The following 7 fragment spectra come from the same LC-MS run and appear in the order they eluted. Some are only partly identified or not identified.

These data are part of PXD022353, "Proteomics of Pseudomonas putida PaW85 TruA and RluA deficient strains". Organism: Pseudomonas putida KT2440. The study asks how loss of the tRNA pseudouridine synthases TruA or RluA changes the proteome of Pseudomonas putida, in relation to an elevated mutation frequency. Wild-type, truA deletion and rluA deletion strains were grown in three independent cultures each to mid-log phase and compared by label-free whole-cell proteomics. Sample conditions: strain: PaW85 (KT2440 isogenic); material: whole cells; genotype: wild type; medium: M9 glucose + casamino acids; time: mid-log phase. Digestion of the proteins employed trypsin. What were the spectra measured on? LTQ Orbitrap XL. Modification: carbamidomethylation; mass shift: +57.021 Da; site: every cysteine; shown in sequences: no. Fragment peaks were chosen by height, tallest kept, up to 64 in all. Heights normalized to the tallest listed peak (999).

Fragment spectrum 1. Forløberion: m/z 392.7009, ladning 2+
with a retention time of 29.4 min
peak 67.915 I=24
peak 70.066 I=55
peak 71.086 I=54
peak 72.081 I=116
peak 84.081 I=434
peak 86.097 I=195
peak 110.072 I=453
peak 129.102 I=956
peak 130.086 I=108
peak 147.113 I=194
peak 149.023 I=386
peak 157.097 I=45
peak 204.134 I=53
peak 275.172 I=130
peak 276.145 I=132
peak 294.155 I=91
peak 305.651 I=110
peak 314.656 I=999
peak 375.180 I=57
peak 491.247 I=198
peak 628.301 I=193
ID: GVHSEAGK (prob. 99%)
Modified residues: none
Calculated mass: 783.3875 Da
Source protein: Arginine deiminase (arcA, Q88P52)
Position in protein: 9-16
Measured neutral mass: 783.387 Da
Stretches of unproven order: G1-V2, S4-E5
Fragment ions:
- 72.081: Imm-V
- 84.081: Imm-K-NH3
- 110.072: Imm-H
- 129.102: a2+
- 130.086: y1-NH3+
- 147.113: y1+
- 157.097: b2+
- 204.134: y2+
- 275.172: y3+
- 276.145: b3-H2O+
- 294.155: b3+
- 305.651: y6-H2O++
- 314.656: y6++
- 491.247: y5+
- 628.301: y6+

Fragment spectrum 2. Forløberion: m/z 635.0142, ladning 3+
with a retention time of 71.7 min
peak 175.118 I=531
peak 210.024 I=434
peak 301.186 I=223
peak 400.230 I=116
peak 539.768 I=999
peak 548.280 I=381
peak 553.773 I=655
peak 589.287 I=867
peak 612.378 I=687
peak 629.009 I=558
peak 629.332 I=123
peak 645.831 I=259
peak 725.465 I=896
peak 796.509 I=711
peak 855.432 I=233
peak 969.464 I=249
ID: VRTPQGTDNHAILVPQR selected as M+1 (prob. 90%)
Modified residues: none
Calculated mass: 1901.0231 Da
Source protein: Multidrug efflux RND membrane fusion protein MexC (mexC, Q88J32)
Position in protein: 290-306
Measured neutral mass: 1902.021 Da (M+1 peak)
Stretches of unproven order: V1-D8, L13-V14, P15-Q16
Fragment ions:
- 175.118: y1+
- 400.230: y3+
- 553.773: b10++
- 589.287: b11++
- 612.378: y5+
- 629.009: precursor-NH3+++
- 645.831: b12++
- 725.465: y6+
- 796.509: y7+
- 855.432: b8+
- 969.464: b9+

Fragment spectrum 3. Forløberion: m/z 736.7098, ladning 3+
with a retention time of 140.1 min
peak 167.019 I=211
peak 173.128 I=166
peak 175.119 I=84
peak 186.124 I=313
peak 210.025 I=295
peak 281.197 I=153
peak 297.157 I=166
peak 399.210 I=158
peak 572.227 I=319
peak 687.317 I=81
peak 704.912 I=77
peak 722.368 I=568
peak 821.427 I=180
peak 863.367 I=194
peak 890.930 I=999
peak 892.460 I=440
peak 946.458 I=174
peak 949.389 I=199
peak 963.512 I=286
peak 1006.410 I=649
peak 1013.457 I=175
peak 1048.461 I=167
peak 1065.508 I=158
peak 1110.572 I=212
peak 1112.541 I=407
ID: GKLQPTEEDVFAAVSHVHSR selected as M+1 (prob. 90%)
Modified residues: none
Calculated mass: 2206.1131 Da
Source protein: Amidophosphoribosyltransferase (purF, Q88LD5)
Position in protein: 143-162
Measured neutral mass: 2207.108 Da (M+1 peak)
Stretches of unproven order: G1-K2, L3-Q4, P5-V10, S15-V17, H18-S19
Fragment ions:
- 175.119: y1+
- 186.124: b2+
- 281.197: b3-H2O+
- 399.210: y3+
- 722.368: y6+
- 821.427: y7+
- 890.930: y16++
- 892.460: y8+
- 946.458: y17-NH3++
- 963.512: y9+
- 1110.572: y10+

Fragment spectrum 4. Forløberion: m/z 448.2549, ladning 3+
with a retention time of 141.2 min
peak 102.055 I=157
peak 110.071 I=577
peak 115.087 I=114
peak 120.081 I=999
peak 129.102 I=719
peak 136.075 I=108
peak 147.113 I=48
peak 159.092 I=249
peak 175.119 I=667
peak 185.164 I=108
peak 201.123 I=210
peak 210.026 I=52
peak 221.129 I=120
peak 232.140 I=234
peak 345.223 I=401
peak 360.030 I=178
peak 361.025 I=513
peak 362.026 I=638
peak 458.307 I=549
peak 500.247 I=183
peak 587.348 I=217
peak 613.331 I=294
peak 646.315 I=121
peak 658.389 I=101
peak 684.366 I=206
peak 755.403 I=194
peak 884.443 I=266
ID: DREVLAAELIGR selected as M+1 (prob. 99%)
Modified residues: none
Calculated mass: 1340.7412 Da
Source protein: CHAD domain-containing protein (PP_2307, Q88KI3)
Position in protein: 77-88
Measured neutral mass: 1341.743 Da (M+1 peak)
Stretches of unproven order: D1-V4
Fragment ions:
- 102.055: Imm-E
- 175.119: y1+
- 232.140: y2+
- 345.223: y3+
- 458.307: y4+
- 500.247: b4+
- 587.348: y5+
- 613.331: b5+
- 658.389: y6+
- 684.366: b6+
- 755.403: b7+
- 884.443: b8+

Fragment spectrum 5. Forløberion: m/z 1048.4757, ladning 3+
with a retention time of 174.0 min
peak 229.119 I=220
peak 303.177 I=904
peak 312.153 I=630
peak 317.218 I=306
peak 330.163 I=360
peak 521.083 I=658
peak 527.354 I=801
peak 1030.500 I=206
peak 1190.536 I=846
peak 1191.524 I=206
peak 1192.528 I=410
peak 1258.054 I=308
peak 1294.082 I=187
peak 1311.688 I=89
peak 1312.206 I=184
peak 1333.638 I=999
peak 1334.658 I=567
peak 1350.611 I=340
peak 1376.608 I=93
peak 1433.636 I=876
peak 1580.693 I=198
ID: DLTINAMAEDEAGTVYDPYQGKNDLDQR selected as M+1 (prob. 55%); DLTIN[Deamidated]AMAEDEAGTVYDPYQGKNDLDQR (prob. 35%)
A deamidated peptide is hard to tell from a heavier isotope of the unmodified one.
Source protein: Multifunctional CCA protein (cca, Q88QU2)
Position in protein: 92-119
Measured neutral mass: 3142.405 Da (M+1 peak)
Fragment ions for the first candidate:
- 229.119: b2+
- 303.177: y2+
- 312.153: b3-H2O+
- 330.163: b3+
- 1192.528: y21++
- 1258.054: y22++
- 1333.638: y11+
- 1350.611: y24++

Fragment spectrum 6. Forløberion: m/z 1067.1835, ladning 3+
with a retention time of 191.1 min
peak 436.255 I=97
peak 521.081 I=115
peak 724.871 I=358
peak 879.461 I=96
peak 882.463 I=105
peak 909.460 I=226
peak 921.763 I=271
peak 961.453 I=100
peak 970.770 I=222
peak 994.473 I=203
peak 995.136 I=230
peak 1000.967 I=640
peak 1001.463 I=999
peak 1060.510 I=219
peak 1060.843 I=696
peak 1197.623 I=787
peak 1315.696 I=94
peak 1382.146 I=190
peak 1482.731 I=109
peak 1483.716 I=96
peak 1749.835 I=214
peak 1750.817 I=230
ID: SVEERDIQLFAAMSGDHNPVHLDAEFAAK selected as M+2 (prob. 60%)
Measured neutral mass: 3198.529 Da (M+2 peak)
Fragment ions:
- 436.255: y4+
- 724.871: y13++
- 1000.967: b18++
- 1001.463: b18++ isotope
- 1060.510: precursor-H2O+++
- 1060.843: precursor-NH3+++
- 1197.623: y11+
- 1749.835: b16+

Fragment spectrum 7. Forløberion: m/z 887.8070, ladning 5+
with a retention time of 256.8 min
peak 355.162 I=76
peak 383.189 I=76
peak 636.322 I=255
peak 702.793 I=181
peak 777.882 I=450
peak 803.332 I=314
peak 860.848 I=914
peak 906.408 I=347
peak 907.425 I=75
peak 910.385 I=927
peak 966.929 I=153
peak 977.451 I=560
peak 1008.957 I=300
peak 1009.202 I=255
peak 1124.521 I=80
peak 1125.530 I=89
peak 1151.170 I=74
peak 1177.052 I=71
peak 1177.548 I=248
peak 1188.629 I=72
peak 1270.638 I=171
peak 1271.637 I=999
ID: EGITPEQLIANVQAEHSSDFADFLVDFDNFHSTHSDENR selected as M+3 (prob. 55%)
Measured neutral mass: 4433.999 Da (M+3 peak)
Fragment ions:
- 355.162: internal-PEQ
- 383.189: b4-H2O+
- 803.332: y13++
- 860.848: y14++
- 910.385: y15++
- 966.929: y16++
- 1151.170: y30+++
- 1177.052: b22++
- 1177.548: b22++ isotope